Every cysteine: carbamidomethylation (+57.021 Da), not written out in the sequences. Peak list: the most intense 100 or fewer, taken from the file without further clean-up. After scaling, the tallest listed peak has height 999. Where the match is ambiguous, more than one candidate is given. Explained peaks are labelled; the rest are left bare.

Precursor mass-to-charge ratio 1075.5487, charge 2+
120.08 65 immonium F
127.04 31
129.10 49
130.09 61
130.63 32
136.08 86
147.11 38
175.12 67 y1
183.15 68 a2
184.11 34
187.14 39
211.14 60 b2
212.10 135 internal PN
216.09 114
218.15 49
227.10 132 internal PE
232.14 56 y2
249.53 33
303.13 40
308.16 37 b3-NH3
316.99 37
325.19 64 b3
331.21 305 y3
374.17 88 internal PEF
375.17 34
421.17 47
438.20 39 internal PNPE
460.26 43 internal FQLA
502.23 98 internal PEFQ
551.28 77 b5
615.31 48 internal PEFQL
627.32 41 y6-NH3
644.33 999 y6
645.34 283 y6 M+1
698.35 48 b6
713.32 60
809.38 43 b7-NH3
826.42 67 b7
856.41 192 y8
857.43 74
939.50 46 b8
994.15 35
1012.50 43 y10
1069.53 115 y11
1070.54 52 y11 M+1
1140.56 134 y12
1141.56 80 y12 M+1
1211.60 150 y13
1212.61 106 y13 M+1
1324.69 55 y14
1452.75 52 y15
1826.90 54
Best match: LPNPEFQLAAGGVPDPTDVGR (0.99)
Chemical formula: C95H148N26O31; Mass error: +1.1 ppm; Bond coverage: 14 of 20; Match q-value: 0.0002; Neutral mass: 2149.083 Da; Order not fixed by the main ion series: L1-P2, P4-E5, G12-V13, P14-D15, P16-D18

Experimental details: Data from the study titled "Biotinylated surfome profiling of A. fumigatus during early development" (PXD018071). In terms of species, the sample is from Aspergillus fumigatus CEA10. Experimental condition: strain: CEA10; extract: SDS buffer extract. Digestion protease: trypsin. The instrument used was Q Exactive HF.